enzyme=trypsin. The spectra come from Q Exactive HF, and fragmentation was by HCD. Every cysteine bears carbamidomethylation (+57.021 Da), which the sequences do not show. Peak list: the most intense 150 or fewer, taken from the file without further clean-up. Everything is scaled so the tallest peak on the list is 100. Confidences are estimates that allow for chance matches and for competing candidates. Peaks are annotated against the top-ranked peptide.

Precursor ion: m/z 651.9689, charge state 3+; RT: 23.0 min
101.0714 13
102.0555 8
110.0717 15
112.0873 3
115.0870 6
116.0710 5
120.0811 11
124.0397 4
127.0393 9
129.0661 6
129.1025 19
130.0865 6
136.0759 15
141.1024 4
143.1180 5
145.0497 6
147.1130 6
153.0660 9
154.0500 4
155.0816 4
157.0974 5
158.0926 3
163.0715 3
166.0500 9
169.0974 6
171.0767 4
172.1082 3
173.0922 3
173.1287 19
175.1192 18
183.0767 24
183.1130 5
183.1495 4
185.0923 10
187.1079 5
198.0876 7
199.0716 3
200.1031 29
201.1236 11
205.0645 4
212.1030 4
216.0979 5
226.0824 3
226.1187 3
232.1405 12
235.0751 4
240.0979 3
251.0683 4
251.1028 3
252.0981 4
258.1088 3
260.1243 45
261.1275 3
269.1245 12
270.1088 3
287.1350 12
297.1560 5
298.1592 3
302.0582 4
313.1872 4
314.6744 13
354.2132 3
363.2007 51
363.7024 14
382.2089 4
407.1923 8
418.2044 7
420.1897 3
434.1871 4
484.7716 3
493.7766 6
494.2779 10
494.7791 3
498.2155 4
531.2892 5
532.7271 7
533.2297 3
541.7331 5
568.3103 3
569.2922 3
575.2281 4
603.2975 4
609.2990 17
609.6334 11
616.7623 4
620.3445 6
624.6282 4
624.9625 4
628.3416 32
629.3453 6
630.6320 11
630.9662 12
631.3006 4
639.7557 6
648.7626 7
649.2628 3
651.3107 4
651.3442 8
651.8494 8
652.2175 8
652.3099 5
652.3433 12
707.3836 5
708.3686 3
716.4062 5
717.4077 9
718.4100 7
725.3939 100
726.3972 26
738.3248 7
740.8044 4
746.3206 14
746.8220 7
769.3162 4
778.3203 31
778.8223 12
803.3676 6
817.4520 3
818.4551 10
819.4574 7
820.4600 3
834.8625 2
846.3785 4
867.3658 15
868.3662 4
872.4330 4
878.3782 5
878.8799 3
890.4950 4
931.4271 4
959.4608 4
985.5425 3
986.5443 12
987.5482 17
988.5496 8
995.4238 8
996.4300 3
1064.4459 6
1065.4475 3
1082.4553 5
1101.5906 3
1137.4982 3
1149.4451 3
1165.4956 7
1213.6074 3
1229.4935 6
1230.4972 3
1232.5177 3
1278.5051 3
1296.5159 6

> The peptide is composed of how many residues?
Length: 17 residues.

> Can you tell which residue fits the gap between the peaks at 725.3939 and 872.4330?
Subtraction gives 147.0391, which matches the residue mass of methionine (M) with oxidation (147.0354).

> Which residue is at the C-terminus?
Arginine (R).

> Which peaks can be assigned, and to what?
175.1192,y1
232.1405,y2
418.2044,y4
531.2892,y5
628.3416,y6
314.6744,y6++
725.3939,y7
363.2007,y7++
872.4330,y8
959.4608,y9
205.0645,b2
738.3248,b6
867.3658,b7
434.1871,b7++
995.4238,b8
498.2155,b8++
1082.4553,b9
541.7331,b9++
1229.4935,b10
158.0926,y1-NH3
707.3836,y7-H2O
708.3686,y7-NH3
803.3676,b7-CH4SO
931.4271,b8-CH4SO
1064.4459,b9-H2O
532.7271,b9-H2O++
1165.4956,b10-CH4SO
630.6320,prec-CH4SO+++
101.0714,immonium Q
102.0555,immonium E
112.0873,immonium R-NH3
136.0759,immonium Y
363.7024,y7++ 13C
533.2297,b9-H2O++ 13C
629.3453,y6 13C
630.9662,prec-CH4SO+++ 13C
631.3006,prec-CH4SO+++ 13C2
726.3972,y7 13C
868.3662,b7 13C
996.4300,b8 13C
1065.4475,b9-H2O 13C
1230.4972,b10 13C

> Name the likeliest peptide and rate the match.
GM(ox)VRDYEQSM(ox)PPLGEGR (prob. 99%)

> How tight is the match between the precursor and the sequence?
Theoretical m/z = 651.9646, thus error = +6.6 ppm.

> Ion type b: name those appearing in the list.
b2, b6, b7, b8, b9 and b10.

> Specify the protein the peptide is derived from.
19 kDa globulin (Q7XYC3, Triticum aestivum), residues 107 to 123; the same sequence is also encoded elsewhere (other genes: 3).

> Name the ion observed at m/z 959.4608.
The signal at m/z 959.4608 corresponds to y9, namely the last 9 residues (SMPPLGEGR), charge 1+.